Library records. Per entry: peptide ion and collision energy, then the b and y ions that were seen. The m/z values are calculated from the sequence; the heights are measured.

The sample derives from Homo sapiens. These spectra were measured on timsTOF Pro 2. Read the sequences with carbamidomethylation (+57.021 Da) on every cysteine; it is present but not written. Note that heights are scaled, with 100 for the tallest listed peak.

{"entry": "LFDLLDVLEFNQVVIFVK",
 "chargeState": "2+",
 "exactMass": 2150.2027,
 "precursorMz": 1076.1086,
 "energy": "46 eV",
 "x": [246.181, 376.187, 393.250, 489.271, 506.334, 602.355, 605.402, 717.382, 816.450, 832.529, 929.534, 946.572, 1093.641, 1335.767],
 "intensity": [12, 49, 33, 100, 50, 51, 45, 12, 15, 59, 12, 41, 12, 26],
 "annotation": ["y(2)", "b(3)", "y(3)", "b(4)", "y(4)", "b(5)", "y(5)", "b(6)", "b(7)", "y(7)", "b(8)", "y(8)", "y(9)", "y(11)"]}

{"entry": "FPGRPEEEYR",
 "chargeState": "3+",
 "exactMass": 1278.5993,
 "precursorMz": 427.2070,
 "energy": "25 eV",
 "x": [467.225, 518.246, 566.773, 596.267, 822.363],
 "intensity": [37, 53, 100, 23, 27],
 "annotation": ["y(3)", "y(8)++", "y(9)++", "y(4)", "y(6)"]}

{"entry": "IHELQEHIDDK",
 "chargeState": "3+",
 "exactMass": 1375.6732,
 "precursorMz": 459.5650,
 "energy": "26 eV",
 "x": [262.140, 377.167, 380.193, 444.222, 490.251, 499.251, 558.278, 563.772, 621.336, 627.310, 632.302, 756.352],
 "intensity": [30, 100, 66, 43, 39, 75, 43, 59, 41, 10, 56, 36],
 "annotation": ["y(2)", "y(3)", "b(3)", "b(7)++", "y(4)", "y(8)++", "b(9)++", "y(9)++", "b(5)", "y(5)", "y(10)++", "y(6)"]}

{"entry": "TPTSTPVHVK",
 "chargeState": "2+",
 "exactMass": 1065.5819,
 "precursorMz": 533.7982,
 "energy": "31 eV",
 "x": [246.181, 383.240, 387.187, 579.361, 680.409, 767.441, 868.489],
 "intensity": [13, 39, 49, 87, 32, 13, 100],
 "annotation": ["y(2)", "y(3)", "b(4)", "y(5)", "y(6)", "y(7)", "y(8)"]}

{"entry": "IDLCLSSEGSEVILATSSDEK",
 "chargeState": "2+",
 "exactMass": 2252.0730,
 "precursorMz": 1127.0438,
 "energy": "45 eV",
 "x": [276.155, 342.202, 391.182, 478.214, 502.233, 565.246, 615.317, 666.294, 702.349, 737.331, 850.415, 918.424, 963.499, 975.445, 1062.568, 1191.520],
 "intensity": [57, 40, 27, 56, 100, 11, 49, 72, 23, 58, 24, 41, 22, 12, 11, 23],
 "annotation": ["y(2)", "b(3)", "y(3)", "y(4)", "b(4)", "y(5)", "b(5)", "y(6)", "b(6)", "y(7)", "y(8)", "b(8)", "y(9)", "b(9)", "y(10)", "b(11)"]}